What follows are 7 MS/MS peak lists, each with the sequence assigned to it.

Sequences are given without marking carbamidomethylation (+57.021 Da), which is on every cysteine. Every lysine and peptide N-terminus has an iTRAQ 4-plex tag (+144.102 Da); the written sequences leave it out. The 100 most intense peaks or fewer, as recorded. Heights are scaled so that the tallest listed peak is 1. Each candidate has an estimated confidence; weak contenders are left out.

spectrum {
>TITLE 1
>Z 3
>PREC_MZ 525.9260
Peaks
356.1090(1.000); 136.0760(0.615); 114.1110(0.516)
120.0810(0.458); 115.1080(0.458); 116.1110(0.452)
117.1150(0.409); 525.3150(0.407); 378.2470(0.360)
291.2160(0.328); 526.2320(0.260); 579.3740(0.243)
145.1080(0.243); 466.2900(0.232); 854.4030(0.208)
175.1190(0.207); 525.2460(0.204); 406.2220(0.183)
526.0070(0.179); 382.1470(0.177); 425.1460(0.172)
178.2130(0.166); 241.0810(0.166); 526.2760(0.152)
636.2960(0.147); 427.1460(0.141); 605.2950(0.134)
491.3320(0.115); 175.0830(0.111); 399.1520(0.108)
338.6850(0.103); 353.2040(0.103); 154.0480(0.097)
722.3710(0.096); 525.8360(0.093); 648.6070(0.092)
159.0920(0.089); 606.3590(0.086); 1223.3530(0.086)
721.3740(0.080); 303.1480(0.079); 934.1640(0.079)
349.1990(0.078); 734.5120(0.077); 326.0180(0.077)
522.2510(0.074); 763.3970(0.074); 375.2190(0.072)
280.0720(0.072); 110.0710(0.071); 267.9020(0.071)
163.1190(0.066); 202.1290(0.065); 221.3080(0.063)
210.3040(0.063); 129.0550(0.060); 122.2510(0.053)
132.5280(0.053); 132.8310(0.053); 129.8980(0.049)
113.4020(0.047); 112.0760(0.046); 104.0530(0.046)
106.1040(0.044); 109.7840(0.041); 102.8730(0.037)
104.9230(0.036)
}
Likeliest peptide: MVM[Oxidation]TVFACLMGR [high, 85%] / M[Oxidation]VMTVFACLMGR [very low, 5%]
Localization is not certain.
Matched intensity: 32% | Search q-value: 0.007 | Measured neutral mass: 1574.756 Da | Order not shown by the fragments: M1-V2, T4-V5, F6-A7, C8-G11
Ions assigned (first sequence): 104.0530: imm M | 114.1110: reporter ion | 115.1080: reporter ion | 116.1110: reporter ion | 117.1150: reporter ion | 120.0810: imm F | 145.1080: intact tag | 175.1190: y1 | 375.2190: b2 | 522.2510: b3 | 605.2950: b4-H2O | 636.2960: y5 | 722.3710: b5 | 854.4030: y7

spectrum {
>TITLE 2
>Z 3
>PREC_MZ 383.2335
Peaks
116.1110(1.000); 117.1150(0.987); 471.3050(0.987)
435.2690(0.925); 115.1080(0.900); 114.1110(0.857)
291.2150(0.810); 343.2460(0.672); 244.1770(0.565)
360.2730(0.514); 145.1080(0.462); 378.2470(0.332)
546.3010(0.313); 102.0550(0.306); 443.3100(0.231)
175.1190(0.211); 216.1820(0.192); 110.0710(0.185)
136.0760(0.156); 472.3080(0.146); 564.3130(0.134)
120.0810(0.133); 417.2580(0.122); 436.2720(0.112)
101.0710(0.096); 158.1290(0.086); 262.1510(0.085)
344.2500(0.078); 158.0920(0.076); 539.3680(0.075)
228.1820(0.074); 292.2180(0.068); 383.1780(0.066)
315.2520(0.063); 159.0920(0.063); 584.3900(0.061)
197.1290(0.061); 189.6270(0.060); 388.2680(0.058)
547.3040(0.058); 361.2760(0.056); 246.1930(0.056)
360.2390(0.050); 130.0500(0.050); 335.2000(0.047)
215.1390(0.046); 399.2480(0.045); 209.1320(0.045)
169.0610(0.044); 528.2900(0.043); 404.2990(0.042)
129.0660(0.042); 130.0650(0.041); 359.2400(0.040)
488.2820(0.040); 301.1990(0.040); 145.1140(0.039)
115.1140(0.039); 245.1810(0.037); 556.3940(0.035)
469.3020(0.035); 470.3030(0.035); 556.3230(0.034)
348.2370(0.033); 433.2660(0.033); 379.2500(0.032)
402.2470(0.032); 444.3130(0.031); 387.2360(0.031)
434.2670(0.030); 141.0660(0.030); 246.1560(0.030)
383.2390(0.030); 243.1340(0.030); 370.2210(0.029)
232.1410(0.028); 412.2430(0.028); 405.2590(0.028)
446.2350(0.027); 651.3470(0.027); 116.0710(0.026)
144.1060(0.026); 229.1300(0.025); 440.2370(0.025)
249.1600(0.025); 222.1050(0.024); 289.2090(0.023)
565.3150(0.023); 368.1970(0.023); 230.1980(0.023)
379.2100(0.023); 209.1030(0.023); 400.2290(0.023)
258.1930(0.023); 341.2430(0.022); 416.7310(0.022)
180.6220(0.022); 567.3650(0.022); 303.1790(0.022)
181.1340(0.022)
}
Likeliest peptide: VVQLEGSK [very high, 99%]
Matched intensity: 77% | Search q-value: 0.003 | Measured neutral mass: 1146.679 Da | Order not shown by the fragments: none
Ions assigned: 101.0710: imm Q | 102.0550: imm E | 114.1110: reporter ion | 115.1080: reporter ion | 115.1140: reporter ion | 116.1110: reporter ion | 117.1150: reporter ion | 145.1080: intact tag | 180.6220: y2-H2O++ | 189.6270: y2++ | 209.1320: y3-H2O++ | 215.1390: int(LE-CO) | 216.1820: a1 | 243.1340: int(LE) | 244.1770: b1 | 245.1810: b1 isotope | 291.2150: y1 | 292.2180: y1 isotope | 315.2520: a2 | 343.2460: b2 | 344.2500: b2 isotope | 360.2390: y2-H2O | 378.2470: y2 | 379.2500: y2 isotope | 383.2390: prec+++ | 417.2580: y3-H2O | 435.2690: y3 | 436.2720: y3 isotope | 443.3100: a3 | 444.3130: a3 isotope | 471.3050: b3 | 472.3080: b3 isotope | 546.3010: y4-H2O | 547.3040: y4-H2O isotope | 556.3940: a4 | 564.3130: y4 | 565.3150: y4 isotope | 567.3650: b4-NH3 | 584.3900: b4

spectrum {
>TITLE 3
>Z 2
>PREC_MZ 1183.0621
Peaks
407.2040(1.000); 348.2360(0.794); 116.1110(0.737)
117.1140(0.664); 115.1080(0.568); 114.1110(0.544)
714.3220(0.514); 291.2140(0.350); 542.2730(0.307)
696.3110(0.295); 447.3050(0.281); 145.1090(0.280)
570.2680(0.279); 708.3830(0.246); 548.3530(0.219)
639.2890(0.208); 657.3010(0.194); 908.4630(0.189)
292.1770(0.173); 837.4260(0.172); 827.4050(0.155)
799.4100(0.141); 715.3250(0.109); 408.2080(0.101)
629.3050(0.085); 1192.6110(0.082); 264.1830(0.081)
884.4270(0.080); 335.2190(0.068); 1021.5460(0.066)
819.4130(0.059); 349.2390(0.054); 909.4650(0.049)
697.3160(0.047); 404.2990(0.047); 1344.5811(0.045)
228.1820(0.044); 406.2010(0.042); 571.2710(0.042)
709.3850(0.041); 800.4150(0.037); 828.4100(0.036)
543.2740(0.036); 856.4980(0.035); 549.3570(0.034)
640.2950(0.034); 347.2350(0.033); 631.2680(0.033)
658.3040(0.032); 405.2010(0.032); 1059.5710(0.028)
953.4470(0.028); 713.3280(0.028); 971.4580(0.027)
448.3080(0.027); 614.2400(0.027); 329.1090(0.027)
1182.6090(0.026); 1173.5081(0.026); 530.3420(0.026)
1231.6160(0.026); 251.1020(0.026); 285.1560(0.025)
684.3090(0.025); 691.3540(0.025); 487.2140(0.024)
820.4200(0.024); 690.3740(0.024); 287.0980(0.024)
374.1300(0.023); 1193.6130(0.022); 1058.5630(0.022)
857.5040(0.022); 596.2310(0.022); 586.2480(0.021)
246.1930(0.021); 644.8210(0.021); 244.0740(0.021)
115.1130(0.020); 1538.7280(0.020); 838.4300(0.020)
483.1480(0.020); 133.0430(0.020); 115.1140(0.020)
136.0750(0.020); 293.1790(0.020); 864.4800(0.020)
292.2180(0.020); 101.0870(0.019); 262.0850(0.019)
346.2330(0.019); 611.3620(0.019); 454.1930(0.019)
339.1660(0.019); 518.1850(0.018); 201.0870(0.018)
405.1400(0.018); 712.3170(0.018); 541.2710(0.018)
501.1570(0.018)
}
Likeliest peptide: FDYSGIGSSDGNLAECTVGK [very high, 99%]
Matched intensity: 92% | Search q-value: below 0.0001 | Measured neutral mass: 2364.110 Da | Order not shown by the fragments: S9-D10, G11-N12
Ions assigned: 114.1110: reporter ion | 115.1080: reporter ion | 115.1130: reporter ion | 115.1140: reporter ion | 116.1110: reporter ion | 117.1140: reporter ion | 133.0430: imm C(cam) | 136.0750: imm Y | 145.1090: intact tag | 201.0870: int(AE) | 244.0740: int(CT-H2O) | 251.1020: int(YS) | 262.0850: int(CT) | 264.1830: a1 | 285.1560: int(GNL) | 287.0980: int(DGN) | 291.2140: y1 | 292.1770: b1 | 292.2180: y1 isotope | 293.1790: b1 isotope | 348.2360: y2 | 349.2390: y2 isotope | 374.1300: int(SDGN) | 407.2040: b2 | 408.2080: b2 isotope | 447.3050: y3 | 448.3080: y3 isotope | 530.3420: y4-H2O | 542.2730: a3 | 543.2740: a3 isotope | 548.3530: y4 | 549.3570: y4 isotope | 570.2680: b3 | 571.2710: b3 isotope | 629.3050: a4 | 639.2890: b4-H2O | 640.2950: b4-H2O isotope | 657.3010: b4 | 658.3040: b4 isotope | 690.3740: y5-H2O | 691.3540: y5-NH3 | 696.3110: b5-H2O | 697.3160: b5-H2O isotope | 708.3830: y5 | 709.3850: y5 isotope | 714.3220: b5 | 715.3250: b5 isotope | 799.4100: a6 | 800.4150: a6 isotope | 819.4130: y6-H2O | 820.4200: y6-H2O isotope | 827.4050: b6 | 828.4100: b6 isotope | 837.4260: y6 | 838.4300: y6 isotope | 884.4270: b7 | 908.4630: y7 | 909.4650: y7 isotope | 953.4470: b8-H2O | 971.4580: b8 | 1021.5460: y8 | 1173.5081: b10 | 1192.6110: y10 | 1193.6130: y10 isotope | 1344.5811: b12 | 1538.7280: y14

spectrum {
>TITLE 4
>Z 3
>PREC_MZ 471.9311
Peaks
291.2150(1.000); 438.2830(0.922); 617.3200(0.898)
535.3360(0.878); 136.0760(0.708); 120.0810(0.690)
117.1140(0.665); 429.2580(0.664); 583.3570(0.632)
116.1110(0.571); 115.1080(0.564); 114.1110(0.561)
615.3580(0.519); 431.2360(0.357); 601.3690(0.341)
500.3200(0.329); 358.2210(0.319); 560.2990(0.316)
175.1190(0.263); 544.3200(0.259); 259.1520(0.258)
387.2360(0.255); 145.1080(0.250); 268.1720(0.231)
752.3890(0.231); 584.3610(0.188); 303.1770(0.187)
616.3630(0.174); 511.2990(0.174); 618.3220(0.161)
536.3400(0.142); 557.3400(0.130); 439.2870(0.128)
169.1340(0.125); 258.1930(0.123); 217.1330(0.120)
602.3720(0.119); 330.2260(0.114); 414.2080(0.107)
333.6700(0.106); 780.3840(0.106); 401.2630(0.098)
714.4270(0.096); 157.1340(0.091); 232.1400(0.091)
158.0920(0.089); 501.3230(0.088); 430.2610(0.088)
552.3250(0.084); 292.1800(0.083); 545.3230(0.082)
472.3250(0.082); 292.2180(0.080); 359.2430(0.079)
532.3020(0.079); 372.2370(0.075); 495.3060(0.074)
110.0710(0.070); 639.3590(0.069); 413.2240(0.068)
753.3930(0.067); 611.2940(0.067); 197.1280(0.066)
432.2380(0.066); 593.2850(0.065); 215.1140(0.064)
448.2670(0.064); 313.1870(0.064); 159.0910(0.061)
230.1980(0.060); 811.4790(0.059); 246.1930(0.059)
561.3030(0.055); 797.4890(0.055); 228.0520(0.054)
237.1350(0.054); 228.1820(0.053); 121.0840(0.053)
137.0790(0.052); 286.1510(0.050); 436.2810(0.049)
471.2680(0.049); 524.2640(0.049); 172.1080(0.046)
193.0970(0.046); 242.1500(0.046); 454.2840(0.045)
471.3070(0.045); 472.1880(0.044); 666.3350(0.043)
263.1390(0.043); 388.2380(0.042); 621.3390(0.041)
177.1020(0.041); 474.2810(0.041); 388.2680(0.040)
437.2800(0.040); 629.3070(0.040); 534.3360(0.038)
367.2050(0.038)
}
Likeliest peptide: NVAMGYVPFK [very high, 99%]
Matched intensity: 60% | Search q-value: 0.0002 | Measured neutral mass: 1412.771 Da | Order not shown by the fragments: none
Ions assigned: 114.1110: reporter ion | 115.1080: reporter ion | 116.1110: reporter ion | 117.1140: reporter ion | 120.0810: imm F | 121.0840: imm F isotope | 136.0760: imm Y | 137.0790: imm Y isotope | 145.1080: intact tag | 169.1340: int(VP-CO) | 197.1280: int(VP) | 259.1520: b1 | 263.1390: int(YV) | 268.1720: y3++ | 291.2150: y1 | 292.2180: y1 isotope | 330.2260: a2 | 358.2210: b2 | 401.2630: a3 | 429.2580: b3 | 430.2610: b3 isotope | 438.2830: y2 | 439.2870: y2 isotope | 532.3020: a4 | 535.3360: y3 | 536.3400: y3 isotope | 560.2990: b4 | 561.3030: b4 isotope | 617.3200: b5 | 618.3220: b5 isotope | 752.3890: a6 | 753.3930: a6 isotope | 780.3840: b6

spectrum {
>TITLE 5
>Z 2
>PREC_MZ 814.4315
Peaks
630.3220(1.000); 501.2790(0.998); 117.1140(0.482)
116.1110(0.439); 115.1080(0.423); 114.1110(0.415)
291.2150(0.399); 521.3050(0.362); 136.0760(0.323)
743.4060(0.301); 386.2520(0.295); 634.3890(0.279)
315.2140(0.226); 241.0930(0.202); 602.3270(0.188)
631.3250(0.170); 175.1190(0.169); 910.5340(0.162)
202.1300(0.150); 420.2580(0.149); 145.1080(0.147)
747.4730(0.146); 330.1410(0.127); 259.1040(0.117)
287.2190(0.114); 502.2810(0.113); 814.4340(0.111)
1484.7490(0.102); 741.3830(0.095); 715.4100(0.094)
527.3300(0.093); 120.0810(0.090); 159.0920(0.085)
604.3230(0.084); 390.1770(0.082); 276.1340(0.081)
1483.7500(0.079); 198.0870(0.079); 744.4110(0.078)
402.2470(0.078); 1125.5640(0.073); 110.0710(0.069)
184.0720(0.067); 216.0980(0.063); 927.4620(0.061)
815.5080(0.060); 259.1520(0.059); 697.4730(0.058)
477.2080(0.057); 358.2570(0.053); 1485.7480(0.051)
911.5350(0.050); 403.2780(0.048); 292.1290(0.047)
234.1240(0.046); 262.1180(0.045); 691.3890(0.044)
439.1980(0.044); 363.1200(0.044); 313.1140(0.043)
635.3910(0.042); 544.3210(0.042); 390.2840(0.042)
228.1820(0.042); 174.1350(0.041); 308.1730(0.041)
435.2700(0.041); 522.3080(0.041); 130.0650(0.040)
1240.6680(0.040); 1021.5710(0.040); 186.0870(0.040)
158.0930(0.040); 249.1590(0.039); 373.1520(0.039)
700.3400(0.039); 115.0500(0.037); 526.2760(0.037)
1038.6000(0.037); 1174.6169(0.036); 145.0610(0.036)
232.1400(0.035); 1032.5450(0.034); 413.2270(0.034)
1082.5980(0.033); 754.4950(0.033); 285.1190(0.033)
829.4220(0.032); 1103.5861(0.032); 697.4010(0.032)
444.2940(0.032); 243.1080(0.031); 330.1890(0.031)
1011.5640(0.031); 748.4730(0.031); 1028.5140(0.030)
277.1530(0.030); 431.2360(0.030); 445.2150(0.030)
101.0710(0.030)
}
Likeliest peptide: NEGTATYAAAVLFR [high, 90%]
Matched intensity: 25% | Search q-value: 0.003 | Measured neutral mass: 1626.848 Da | Order not shown by the fragments: T6-V11, L12-F13
Ions assigned: 114.1110: reporter ion | 115.1080: reporter ion | 116.1110: reporter ion | 117.1140: reporter ion | 120.0810: imm F | 136.0760: imm Y | 145.1080: intact tag | 158.0930: y1-NH3 | 175.1190: y1 | 259.1520: b1 | 435.2700: y3 | 445.2150: b3 | 700.3400: b6-H2O | 814.4340: prec++ | 1011.5640: y9 | 1082.5980: y10 | 1240.6680: y12

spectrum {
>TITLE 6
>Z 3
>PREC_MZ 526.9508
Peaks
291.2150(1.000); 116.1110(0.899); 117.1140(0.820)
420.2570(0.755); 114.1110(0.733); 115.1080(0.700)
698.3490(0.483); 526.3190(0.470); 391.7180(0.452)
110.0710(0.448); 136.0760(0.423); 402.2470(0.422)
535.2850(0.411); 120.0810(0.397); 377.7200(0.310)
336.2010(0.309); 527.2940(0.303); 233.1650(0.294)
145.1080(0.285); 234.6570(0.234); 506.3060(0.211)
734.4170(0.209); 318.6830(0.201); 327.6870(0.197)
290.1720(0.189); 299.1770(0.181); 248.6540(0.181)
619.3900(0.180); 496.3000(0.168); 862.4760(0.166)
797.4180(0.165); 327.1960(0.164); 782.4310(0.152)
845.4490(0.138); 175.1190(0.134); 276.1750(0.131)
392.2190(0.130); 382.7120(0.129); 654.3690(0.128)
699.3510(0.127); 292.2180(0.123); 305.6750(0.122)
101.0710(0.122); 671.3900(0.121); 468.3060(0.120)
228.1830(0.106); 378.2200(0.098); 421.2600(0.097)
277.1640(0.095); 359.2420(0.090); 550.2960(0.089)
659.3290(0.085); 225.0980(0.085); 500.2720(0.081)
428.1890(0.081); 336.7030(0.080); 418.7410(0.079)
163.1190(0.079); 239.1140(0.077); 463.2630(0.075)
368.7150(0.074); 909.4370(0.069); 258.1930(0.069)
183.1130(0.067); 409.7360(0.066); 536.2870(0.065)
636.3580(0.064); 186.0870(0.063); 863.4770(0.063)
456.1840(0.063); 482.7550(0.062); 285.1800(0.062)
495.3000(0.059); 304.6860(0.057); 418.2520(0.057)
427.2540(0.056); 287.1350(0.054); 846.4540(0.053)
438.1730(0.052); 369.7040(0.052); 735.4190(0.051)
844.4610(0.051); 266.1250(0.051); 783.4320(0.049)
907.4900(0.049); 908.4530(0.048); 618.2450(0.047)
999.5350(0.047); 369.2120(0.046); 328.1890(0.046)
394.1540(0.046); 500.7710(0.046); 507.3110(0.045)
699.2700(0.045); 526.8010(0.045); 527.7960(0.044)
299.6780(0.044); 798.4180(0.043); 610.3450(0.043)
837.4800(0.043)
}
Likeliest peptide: ITHTGQVYDEK [very high, 99%]
Matched intensity: 63% | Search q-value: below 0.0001 | Measured neutral mass: 1577.831 Da | Order not shown by the fragments: none
Ions assigned: 101.0710: imm Q | 110.0710: imm H | 114.1110: reporter ion | 115.1080: reporter ion | 116.1110: reporter ion | 117.1140: reporter ion | 136.0760: imm Y | 145.1080: intact tag | 186.0870: int(GQ) | 239.1140: int(TH) | 248.6540: b3++ | 258.1930: b1 | 287.1350: int(TGQ) | 290.1720: b4-H2O++ | 291.2150: y1 | 292.2180: y1 isotope | 299.1770: b4++ | 299.6780: b4++ isotope | 318.6830: b5-H2O++ | 327.6870: b5++ | 328.1890: b5++ isotope | 359.2420: b2 | 382.7120: b6-H2O++ | 391.7180: b6++ | 392.2190: b6++ isotope | 402.2470: y2-H2O | 420.2570: y2 | 421.2600: y2 isotope | 468.3060: a3 | 496.3000: b3 | 535.2850: y3 | 536.2870: y3 isotope | 636.3580: b5-H2O | 654.3690: b5 | 698.3490: y4 | 699.3510: y4 isotope | 782.4310: b6 | 783.4320: b6 isotope | 797.4180: y5 | 798.4180: y5 isotope | 908.4530: y6-NH3

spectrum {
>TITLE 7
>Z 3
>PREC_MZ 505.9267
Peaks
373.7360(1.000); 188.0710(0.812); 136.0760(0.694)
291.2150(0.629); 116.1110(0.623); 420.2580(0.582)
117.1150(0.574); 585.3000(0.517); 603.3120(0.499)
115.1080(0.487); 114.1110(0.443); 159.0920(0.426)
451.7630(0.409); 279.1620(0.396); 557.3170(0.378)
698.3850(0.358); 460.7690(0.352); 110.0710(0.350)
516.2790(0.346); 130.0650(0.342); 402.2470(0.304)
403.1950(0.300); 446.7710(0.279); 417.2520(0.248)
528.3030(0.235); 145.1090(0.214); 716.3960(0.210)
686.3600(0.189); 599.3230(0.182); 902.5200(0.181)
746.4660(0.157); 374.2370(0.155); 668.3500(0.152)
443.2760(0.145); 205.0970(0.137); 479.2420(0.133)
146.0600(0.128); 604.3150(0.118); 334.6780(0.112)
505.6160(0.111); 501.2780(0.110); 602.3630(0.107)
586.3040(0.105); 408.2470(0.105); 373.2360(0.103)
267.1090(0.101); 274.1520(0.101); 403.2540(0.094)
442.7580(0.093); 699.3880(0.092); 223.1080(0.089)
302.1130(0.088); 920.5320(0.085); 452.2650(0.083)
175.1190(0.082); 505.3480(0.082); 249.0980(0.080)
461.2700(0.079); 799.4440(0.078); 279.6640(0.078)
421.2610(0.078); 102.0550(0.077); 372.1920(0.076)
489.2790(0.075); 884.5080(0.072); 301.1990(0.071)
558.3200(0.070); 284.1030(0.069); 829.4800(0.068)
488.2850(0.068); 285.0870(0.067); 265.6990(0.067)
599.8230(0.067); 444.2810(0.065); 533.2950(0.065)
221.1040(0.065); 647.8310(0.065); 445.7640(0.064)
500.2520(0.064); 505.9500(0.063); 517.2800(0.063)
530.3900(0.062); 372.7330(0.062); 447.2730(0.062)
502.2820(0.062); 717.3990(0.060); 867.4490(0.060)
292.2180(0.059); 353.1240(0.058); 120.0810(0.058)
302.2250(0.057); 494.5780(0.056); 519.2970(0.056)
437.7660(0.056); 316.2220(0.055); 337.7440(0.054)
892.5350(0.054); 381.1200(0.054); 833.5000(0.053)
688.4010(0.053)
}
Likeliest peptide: LKTDSSYNNW [very high, 99%]
Matched intensity: 40% | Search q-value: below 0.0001 | Measured neutral mass: 1514.758 Da | Order not shown by the fragments: L1-K2, Y7-N8
Ions assigned: 114.1110: reporter ion | 115.1080: reporter ion | 116.1110: reporter ion | 117.1150: reporter ion | 136.0760: imm Y | 145.1090: intact tag | 159.0920: imm W | 205.0970: y1 | 265.6990: b2++ | 302.1130: y2-NH3 | 316.2220: b3++ | 373.7360: b4++ | 374.2370: b4++ isotope | 408.2470: b5-H2O++ | 417.2520: b5++ | 451.7630: b6-H2O++ | 452.2650: b6-H2O++ isotope | 460.7690: b6++ | 461.2700: b6++ isotope | 489.2790: int(KTD) | 500.2520: prec-NH3+++ | 530.3900: b2 | 533.2950: b7-H2O++ | 599.3230: b8++ | 599.8230: b8++ isotope | 647.8310: b9-NH3++ | 746.4660: b4 | 833.5000: b5 | 892.5350: a6 | 902.5200: b6-H2O | 920.5320: b6

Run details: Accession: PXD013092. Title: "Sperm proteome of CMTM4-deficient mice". The sample was obtained from Mus musculus. Proteins were cut into peptides with trypsin. The instrument was Q Exactive.